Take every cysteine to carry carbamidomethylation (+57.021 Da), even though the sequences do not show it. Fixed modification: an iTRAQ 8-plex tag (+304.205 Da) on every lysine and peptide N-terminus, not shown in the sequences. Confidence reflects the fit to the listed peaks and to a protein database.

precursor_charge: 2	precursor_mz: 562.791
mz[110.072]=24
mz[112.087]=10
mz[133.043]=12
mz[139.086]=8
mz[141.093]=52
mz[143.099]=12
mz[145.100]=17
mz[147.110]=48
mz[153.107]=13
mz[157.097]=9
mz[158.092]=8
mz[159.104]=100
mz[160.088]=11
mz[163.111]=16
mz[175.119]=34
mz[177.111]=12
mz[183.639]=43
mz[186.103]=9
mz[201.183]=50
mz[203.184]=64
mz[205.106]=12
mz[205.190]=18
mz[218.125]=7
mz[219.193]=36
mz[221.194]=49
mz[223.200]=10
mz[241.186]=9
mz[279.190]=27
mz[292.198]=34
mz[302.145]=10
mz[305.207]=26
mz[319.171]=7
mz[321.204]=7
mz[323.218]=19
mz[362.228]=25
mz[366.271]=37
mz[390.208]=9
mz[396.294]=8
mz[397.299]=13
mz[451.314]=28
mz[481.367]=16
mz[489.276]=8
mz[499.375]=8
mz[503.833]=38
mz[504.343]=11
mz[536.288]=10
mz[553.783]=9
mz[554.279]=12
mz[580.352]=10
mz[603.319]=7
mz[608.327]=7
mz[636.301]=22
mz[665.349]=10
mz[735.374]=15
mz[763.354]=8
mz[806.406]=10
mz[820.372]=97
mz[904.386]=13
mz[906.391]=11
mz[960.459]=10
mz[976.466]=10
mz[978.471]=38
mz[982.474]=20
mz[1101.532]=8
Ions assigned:
* 175.119 = y1
* 319.171 = y3
* 390.208 = y4
* 489.276 = y5
* 603.319 = y6
* 763.354 = y7
* 362.228 = b1
* 636.301 = b3
* 735.374 = b4
* 806.406 = b5
* 158.092 = y1-NH3
* 302.145 = y3-NH3
* 553.783 = p-H2O²⁺
* 554.279 = p-NH3²⁺
* 112.087 = imm. R-NH3
* 133.043 = imm. C(cam)
Sequences that fit:
1. GCNVAGSR	0.90
Elemental formula: C37[13C]7H77N16[15N]O15S; Calculated monoisotopic mass: 1123.5711 Da; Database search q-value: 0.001; Protein: Laminin subunit gamma-1 (C7M84_012048, A0A3R7NXU5); Protein positions: 141-148; Peptide ends: one end was not made by the enzyme

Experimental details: Organism(s): Penaeus vannamei. The sample: material: hepatopancreas; treatment: white spot syndrome virus infection; time: 12 h post infection. The proteins had been digested by trypsin. The spectra were recorded on Q Exactive HF.